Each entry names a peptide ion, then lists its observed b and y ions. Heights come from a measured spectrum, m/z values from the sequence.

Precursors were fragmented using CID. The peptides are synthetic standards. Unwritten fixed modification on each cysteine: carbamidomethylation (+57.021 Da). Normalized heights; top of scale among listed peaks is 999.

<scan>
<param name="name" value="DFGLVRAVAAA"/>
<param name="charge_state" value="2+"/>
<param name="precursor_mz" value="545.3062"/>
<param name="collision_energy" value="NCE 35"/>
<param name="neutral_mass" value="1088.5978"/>
<mz>161.092 232.129 263.103 320.124 331.198 402.235 414.259 429.745 433.208 465.264 487.793 500.782 532.277 558.336 657.404 688.378 759.415 770.488 827.510 858.483 929.520 1000.557</mz>
<intensity>20 90 30 60 20 10 10 30 90 170 70 999 70 90 190 30 50 20 90 390 230 10</intensity>
<label>"y2" "y3" "b2" "b3" "y4" "y5" "y9^2" "b8^2" "b4" "b9^2" "y10^2" "b10^2" "b5" "y6" "y7" "b6" "b7" "y8" "y9" "b8" "b9" "b10"</label>
</scan>

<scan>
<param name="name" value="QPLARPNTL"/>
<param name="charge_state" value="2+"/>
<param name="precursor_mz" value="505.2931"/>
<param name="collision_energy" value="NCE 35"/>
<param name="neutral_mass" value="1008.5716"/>
<mz>233.150 392.737 444.245 600.346 671.383</mz>
<intensity>125 749 999 624 500</intensity>
<label>"y2" "y7^2" "y4" "y5" "y6"</label>
</scan>

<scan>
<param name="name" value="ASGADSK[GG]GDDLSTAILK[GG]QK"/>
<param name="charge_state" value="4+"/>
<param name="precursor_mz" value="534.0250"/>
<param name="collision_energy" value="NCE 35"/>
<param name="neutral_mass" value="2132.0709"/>
<mz>159.076 275.171 287.135 315.700 366.170 372.242 372.564 402.162 407.761 449.249 452.194 458.285 468.256 489.194 501.801 509.707 517.309 548.969 558.343 566.249 577.979 615.856 616.322 620.310 630.393 640.001 659.008 662.996 673.370 688.019 695.808 701.880 743.477 752.350 814.515 915.562</mz>
<intensity>20 30 10 30 20 30 20 20 20 10 30 40 10 10 40 20 140 20 20 20 80 30 100 10 120 60 999 20 50 240 40 100 90 40 10 10</intensity>
<label>"b2" "y2" "b4" "y4^2" "b7^2" "y5^2" "y9^3" "b5" "y6^2" "y11^3" "b9^2" "y7^2" "y12^3" "b6" "y8^2" "b10^2" "y3" "y13^3" "y9^2" "b11^2" "y14^3" "y10^2" "y15^3" "b17^3" "y4" "y16^3" "y17^3" "b18^3" "y11^2" "y18^3" "b14^2" "y12^2" "y5" "b15^2" "y6" "y7"</label>
</scan>

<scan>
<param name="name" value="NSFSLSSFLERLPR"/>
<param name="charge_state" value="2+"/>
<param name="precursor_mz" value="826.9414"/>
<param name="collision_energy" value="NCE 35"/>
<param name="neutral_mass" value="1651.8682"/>
<mz>272.172 349.151 385.256 436.183 509.296 541.357 549.267 552.812 609.354 634.817 636.299 652.870 670.399 691.359 723.331 726.404 769.920 783.484 870.399 930.552 983.483 1017.584 1104.616 1112.526 1268.627 1304.732 1381.711 1478.764</mz>
<intensity>190 238 428 95 95 999 48 143 143 95 48 380 143 95 95 333 95 190 143 143 143 143 143 95 428 95 523 143</intensity>
<label>"y2" "b3" "y3" "b4" "y8^2" "y4" "b5" "y9^2" "y10^2" "b11^2" "b6" "y11^2" "y5" "b12^2" "b7" "y12^2" "y13^2" "y6" "b8" "y7" "b9" "y8" "y9" "b10" "b11" "y11" "b12" "b13"</label>
</scan>

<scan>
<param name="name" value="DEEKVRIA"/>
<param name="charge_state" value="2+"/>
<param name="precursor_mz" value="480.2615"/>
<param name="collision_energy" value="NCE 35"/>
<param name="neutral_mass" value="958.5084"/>
<mz>203.139 245.077 293.705 358.227 359.240 374.119 379.196 422.748 435.738 458.309 502.214 586.404 601.283 715.446 757.384</mz>
<intensity>66 381 105 565 710 184 473 999 855 973 53 592 184 421 145</intensity>
<label>"y2" "b2" "y5^2" "y6^2" "y3" "b3" "b6^2" "y7^2" "b7^2" "y4" "b4" "y5" "b5" "y6" "b6"</label>
</scan>

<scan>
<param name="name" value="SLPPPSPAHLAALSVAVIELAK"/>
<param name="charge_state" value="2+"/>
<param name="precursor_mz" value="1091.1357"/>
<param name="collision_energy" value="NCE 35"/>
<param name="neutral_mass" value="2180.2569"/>
<mz>894.025 942.551 982.564 991.078 1047.620 1068.584 1602.958 1884.095</mz>
<intensity>20 50 20 999 30 20 20 20</intensity>
<label>"y18^2" "y19^2" "b20^2" "y20^2" "y21^2" "b11" "y16" "y19"</label>
</scan>

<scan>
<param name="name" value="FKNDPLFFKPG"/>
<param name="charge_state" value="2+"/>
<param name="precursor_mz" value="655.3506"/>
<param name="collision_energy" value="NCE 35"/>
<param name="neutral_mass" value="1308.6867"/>
<mz>276.171 298.166 301.187 354.708 358.192 390.214 448.255 460.747 505.241 517.769 569.308 581.816 595.324 602.293 617.835 708.408 715.377 805.461 862.446 920.488 1009.514 1034.531 1137.609</mz>
<intensity>210 10 150 20 40 60 90 10 799 30 120 180 170 30 90 30 140 999 280 140 440 450 729</intensity>
<label>"b2" "y5^2" "y3" "y6^2" "b6^2" "b3" "y4" "y8^2" "b4" "y9^2" "b9^2" "y10^2" "y5" "b5" "b10^2" "y6" "b6" "y7" "b7" "y8" "b8" "y9" "b9"</label>
</scan>

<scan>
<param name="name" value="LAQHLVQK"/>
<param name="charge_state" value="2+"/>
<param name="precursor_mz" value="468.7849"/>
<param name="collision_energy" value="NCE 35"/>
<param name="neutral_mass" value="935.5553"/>
<mz>147.113 185.128 225.627 244.166 275.171 313.187 331.703 374.240 376.724 395.732 412.243 450.246 487.324 563.330 624.383 662.398 752.441 790.457 823.478</mz>
<intensity>266 240 67 80 253 160 40 466 373 107 719 626 453 533 999 626 453 693 120</intensity>
<label>"y1" "b2" "b4^2" "y4^2" "y2" "b3" "b6^2" "y3" "y6^2" "b7^2" "y7^2" "b4" "y4" "b5" "y5" "b6" "y6" "b7" "y7"</label>
</scan>

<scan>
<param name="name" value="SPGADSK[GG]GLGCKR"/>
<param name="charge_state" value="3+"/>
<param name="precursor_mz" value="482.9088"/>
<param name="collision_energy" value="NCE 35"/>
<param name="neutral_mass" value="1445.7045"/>
<mz>185.092 242.114 313.151 345.689 428.178 463.245 464.230 466.758 510.274 520.266 567.788 572.756 603.306 631.817 633.350 636.804 680.344 690.372</mz>
<intensity>50 30 20 20 20 150 90 40 130 40 200 20 140 999 70 20 60 10</intensity>
<label>"b2" "b3" "b4" "y6^2" "b5" "y3" "b9^2" "y7^2" "y8^2" "y4" "y9^2" "b11^2" "y10^2" "y11^2" "y5" "b12^2" "y12^2" "y6"</label>
</scan>

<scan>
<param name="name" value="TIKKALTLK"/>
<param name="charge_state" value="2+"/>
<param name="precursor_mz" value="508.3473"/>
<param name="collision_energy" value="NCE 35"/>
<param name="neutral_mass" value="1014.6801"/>
<mz>147.113 215.139 260.197 337.234 343.234 361.245 378.753 401.281 435.295 457.823 471.329 474.329 542.366 545.366 655.450 673.461 756.498 801.556 869.582</mz>
<intensity>33 133 100 33 50 83 33 999 83 133 117 83 50 300 283 583 117 682 266</intensity>
<label>"y1" "b2" "y2" "y6^2" "b3" "y3" "b7^2" "y7^2" "b8^2" "y8^2" "b4" "y4" "b5" "y5" "b6" "y6" "b7" "y7" "b8"</label>
</scan>